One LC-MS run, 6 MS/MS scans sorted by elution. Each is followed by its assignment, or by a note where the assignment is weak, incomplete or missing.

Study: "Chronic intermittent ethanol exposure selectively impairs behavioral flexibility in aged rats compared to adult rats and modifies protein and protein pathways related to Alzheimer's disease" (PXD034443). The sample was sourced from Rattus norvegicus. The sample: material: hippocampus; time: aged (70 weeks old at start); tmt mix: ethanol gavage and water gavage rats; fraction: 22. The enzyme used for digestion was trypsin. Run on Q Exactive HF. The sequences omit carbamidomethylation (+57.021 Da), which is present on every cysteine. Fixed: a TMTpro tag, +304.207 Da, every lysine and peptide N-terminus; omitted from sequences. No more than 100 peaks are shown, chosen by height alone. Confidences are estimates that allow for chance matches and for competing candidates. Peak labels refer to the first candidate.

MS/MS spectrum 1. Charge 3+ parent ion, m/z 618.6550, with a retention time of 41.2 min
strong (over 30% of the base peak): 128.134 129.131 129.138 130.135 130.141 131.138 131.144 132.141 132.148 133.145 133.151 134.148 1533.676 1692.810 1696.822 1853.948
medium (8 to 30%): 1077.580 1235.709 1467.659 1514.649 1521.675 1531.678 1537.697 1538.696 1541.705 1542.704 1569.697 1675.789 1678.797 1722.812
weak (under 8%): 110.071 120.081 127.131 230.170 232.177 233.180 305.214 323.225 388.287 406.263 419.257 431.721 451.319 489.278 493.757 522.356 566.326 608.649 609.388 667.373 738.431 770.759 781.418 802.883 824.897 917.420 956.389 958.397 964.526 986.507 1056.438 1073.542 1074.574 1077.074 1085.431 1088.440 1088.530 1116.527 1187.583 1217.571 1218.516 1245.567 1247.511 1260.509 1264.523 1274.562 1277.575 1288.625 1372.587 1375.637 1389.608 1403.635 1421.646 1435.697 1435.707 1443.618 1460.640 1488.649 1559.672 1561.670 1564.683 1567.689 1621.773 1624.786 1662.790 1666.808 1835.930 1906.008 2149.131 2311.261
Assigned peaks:
- 451.32: y1
- 522.36: y2
- 609.39: y3
- 738.43: y4
- 986.51: y6
- 493.76: y6++
- 1073.54: y7
- 1187.58: y8
- 1288.63: y9
- 1435.70: y10
- 419.26: b1
- 566.33: b2
- 667.37: b3
- 781.42: b4
- 1116.53: b7
- 1245.57: b8
- 1403.64: b10
- 1088.53: a7
- 1217.57: a8
- 1375.64: a10
- 1853.95: p
- 120.08: F immonium
- 305.21: whole tag
- 127.13: tag reporter
- 128.13: tag reporter
- 129.13: tag reporter
- 129.14: tag reporter
- 130.14: tag reporter
- 130.14: tag reporter
- 131.14: tag reporter
- 131.14: tag reporter
- 132.14: tag reporter
- 132.15: tag reporter
- 133.15: tag reporter
- 133.15: tag reporter
- 134.15: tag reporter
Proposed peptide: NFTNSPEESAK + a sodium ion in place of a proton (+21.982 Da) (site open) [possible]

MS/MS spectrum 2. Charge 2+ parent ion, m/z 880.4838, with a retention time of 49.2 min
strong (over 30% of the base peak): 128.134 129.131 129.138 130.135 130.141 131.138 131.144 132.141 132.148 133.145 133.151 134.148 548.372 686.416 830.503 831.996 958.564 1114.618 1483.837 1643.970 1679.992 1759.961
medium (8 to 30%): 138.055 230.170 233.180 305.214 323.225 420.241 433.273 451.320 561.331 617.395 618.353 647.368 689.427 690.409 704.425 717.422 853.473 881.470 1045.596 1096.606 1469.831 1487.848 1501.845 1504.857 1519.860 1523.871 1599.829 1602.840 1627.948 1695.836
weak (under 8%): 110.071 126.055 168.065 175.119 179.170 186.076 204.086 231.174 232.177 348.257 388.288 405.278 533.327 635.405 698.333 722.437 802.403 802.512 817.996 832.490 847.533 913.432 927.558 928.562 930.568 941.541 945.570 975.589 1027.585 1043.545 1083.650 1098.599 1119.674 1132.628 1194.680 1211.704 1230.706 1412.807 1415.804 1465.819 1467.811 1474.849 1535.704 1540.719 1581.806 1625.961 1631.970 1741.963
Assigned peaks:
- 451.32: y1
- 548.37: y2
- 802.40: y4
- 1043.55: y6
- 433.27: b1
- 561.33: b2
- 618.35: b3
- 717.42: b4
- 830.50: b5
- 958.56: b6
- 1045.60: b7
- 617.40: y3-H3PO4
- 704.43: y4-H3PO4
- 913.43: y5-NH3
- 945.57: y6-H3PO4
- 941.54: b6-NH3
- 1027.59: b7-H2O
- 1114.62: b8-H3PO4
- 405.28: a1
- 689.43: a4
- 802.51: a5
- 930.57: a6
- 1759.96: p
- 305.21: whole tag
- 128.13: tag reporter
- 129.13: tag reporter
- 129.14: tag reporter
- 130.14: tag reporter
- 130.14: tag reporter
- 131.14: tag reporter
- 131.14: tag reporter
- 132.14: tag reporter
- 132.15: tag reporter
- 133.15: tag reporter
- 133.15: tag reporter
- 134.15: tag reporter
Proposed peptide: QQGVLQSS[Phospho]PK [confident]
Chemical formula: C61[13C]14H129N16[15N]4O25P
Error: +0.2 ppm
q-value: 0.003
From protein: Phospholipid phosphatase-related protein type 4 (Plppr4, Q7TMB7)

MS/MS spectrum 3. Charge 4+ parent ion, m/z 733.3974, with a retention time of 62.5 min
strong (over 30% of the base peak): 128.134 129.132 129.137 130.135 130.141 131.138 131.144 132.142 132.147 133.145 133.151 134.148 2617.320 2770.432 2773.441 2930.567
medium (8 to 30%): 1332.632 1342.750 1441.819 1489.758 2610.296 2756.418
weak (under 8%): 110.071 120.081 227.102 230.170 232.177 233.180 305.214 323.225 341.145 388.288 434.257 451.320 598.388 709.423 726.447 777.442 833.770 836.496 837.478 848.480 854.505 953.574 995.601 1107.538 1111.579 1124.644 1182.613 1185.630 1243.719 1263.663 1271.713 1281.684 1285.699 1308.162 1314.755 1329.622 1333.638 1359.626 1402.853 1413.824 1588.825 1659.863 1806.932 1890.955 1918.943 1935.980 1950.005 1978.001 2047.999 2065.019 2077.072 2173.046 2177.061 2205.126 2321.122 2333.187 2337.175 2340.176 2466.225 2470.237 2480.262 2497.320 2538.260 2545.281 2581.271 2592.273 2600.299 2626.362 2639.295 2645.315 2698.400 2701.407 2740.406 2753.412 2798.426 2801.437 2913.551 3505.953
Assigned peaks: nothing assigned
Proposed peptide: unknown

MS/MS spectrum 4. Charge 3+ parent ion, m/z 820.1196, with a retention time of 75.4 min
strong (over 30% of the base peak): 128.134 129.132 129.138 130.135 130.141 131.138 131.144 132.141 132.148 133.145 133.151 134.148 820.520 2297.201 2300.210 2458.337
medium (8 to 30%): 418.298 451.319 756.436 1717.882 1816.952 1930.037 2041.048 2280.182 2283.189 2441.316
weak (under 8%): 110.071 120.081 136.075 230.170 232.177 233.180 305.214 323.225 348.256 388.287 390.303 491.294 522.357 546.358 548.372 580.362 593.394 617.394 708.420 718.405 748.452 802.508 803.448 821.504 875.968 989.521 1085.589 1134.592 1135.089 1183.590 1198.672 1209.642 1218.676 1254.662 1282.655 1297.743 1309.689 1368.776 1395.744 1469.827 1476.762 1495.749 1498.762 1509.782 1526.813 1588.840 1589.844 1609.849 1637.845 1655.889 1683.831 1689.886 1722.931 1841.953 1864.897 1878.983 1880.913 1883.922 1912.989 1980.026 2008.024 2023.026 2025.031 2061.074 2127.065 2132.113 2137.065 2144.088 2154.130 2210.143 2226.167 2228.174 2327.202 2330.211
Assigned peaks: nothing assigned
Proposed peptide: no confident match

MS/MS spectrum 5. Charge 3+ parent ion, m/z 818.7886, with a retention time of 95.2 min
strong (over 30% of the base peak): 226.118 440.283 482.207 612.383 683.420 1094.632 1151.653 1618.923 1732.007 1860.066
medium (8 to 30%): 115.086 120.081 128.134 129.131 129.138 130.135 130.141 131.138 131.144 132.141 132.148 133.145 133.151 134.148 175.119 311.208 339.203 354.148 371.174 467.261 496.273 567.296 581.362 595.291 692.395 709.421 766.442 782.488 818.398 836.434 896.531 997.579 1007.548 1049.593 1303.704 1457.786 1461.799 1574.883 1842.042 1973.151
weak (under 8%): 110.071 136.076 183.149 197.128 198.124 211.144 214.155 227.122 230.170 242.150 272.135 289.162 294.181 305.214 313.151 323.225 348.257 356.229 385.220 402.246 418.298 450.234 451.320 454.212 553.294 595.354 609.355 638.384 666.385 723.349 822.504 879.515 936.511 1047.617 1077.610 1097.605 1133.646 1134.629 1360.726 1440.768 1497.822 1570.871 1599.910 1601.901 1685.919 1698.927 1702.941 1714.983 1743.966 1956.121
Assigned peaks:
- 175.12: y1
- 289.16: y2
- 402.25: y3
- 612.38: y5
- 683.42: y6
- 782.49: y7
- 896.53: y8
- 997.58: y9
- 1094.63: y10
- 1151.65: y11
- 1303.70: b8
- 1360.73: b9
- 1457.79: b10
- 272.14: y2-NH3
- 385.22: y3-NH3
- 595.35: y5-NH3
- 1077.61: y10-NH3
- 1133.65: y11-H2O
- 1134.63: y11-NH3
- 313.15: int. PTN
- 339.20: int. LPQ
- 450.23: int. PQIQ[Ammonia-loss]
- 136.08: Y immonium
- 305.21: whole tag
- 128.13: tag reporter
- 129.13: tag reporter
- 129.14: tag reporter
- 130.14: tag reporter
- 130.14: tag reporter
- 131.14: tag reporter
- 131.14: tag reporter
- 132.14: tag reporter
- 132.15: tag reporter
- 133.15: tag reporter
- 133.15: tag reporter
- 134.15: tag reporter
Proposed peptide: CLPQIQ[Ammonia-loss]LYGPTNVAPIINR [possible]; or CLPQ[Ammonia-loss]IQLYGPTNVAPIINR [unlikely]

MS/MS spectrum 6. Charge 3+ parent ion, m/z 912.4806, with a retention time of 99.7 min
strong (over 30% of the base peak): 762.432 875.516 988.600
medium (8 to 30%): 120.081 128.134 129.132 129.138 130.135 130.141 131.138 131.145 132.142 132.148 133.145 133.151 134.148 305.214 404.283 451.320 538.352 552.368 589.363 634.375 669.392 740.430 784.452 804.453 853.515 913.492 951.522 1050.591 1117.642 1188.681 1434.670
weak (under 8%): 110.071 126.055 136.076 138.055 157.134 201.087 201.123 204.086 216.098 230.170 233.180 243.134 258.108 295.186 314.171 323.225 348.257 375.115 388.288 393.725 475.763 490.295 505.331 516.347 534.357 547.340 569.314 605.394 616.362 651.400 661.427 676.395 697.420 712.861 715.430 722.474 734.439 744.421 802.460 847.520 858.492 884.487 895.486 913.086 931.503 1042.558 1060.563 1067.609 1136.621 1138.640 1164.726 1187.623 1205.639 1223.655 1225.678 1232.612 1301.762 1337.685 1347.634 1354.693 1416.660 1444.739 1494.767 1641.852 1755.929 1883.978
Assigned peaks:
- 451.32: y1
- 552.37: y2
- 715.43: y3
- 802.46: y4
- 931.50: y5
- 1347.63: y9
- 1434.67: y10
- 404.28: b1
- 505.33: b2
- 634.38: b3
- 762.43: b4
- 875.52: b5
- 988.60: b6
- 1117.64: b7
- 1188.68: b8
- 1301.76: b9
- 534.36: y2-H2O
- 697.42: y3-H2O
- 784.45: y4-H2O
- 1060.56: y6-H2O
- 1232.61: y8-H2O
- 1416.66: y10-H2O
- 616.36: b3-H2O
- 744.42: b4-H2O
- 858.49: b5-NH3
- 734.44: a4
- 847.52: a5
- 201.09: int. EA
- 201.12: int. IS
- 243.13: int. IE
- 258.11: int. EQ
- 314.17: int. IEA
- 120.08: F immonium
- 136.08: Y immonium
- 305.21: whole tag
- 128.13: tag reporter
- 129.13: tag reporter
- 129.14: tag reporter
- 130.14: tag reporter
- 130.14: tag reporter
- 131.14: tag reporter
- 131.15: tag reporter
- 132.14: tag reporter
- 132.15: tag reporter
- 133.15: tag reporter
- 133.15: tag reporter
- 134.15: tag reporter
Proposed peptide: VTEQLIEAISN[Ammonia-loss]GDFESYTK [likely]